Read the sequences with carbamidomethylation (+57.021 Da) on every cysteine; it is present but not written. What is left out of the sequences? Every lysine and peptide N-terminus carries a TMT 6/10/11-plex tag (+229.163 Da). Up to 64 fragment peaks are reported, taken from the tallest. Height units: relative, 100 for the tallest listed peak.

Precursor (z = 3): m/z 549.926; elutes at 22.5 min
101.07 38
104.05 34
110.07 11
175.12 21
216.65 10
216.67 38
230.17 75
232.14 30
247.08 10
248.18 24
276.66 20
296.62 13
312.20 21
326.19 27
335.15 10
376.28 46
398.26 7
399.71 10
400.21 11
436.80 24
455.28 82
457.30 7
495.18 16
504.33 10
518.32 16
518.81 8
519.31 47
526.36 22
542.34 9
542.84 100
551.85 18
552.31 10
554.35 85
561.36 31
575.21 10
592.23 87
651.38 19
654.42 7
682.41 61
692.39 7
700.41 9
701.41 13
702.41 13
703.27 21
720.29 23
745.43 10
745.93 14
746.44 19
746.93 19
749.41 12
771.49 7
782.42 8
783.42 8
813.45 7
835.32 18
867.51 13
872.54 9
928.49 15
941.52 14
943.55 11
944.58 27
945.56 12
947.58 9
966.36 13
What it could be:
#1 PAGVQMDQPCCR: near certain, 99%
PTMs: only the fixed ones
Molecular formula: C63[13C]4H111N20[15N]O21S3
Matched intensity: 46%
Taxon: Rattus norvegicus
Order not shown by the fragments: P1-A2
Labelled peaks: 101.07: imm. Q, 104.05: imm. M, 175.12: y1, 230.17: whole tag, 296.62: y4^2, 335.15: y2, 398.26: b2, 455.28: b3, 495.18: y3, 526.36: a4, 554.35: b4, 575.21: y4-NH3, 592.23: y4, 654.42: a5, 682.41: b5, 703.27: y5-NH3, 720.29: y5, 813.45: b6, 835.32: y6, 928.49: b7, 966.36: y7

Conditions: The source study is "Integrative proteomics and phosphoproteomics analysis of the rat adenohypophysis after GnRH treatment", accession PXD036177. The biological source of the sample is Rattus norvegicus. Sample details: material: adenohypophysis; multiplexed conditions: negative control and GnRH (gonadorelin) treated. Proteins were proteolysed with trypsin. Precursors were fragmented using HCD; instrument: Q Exactive HF.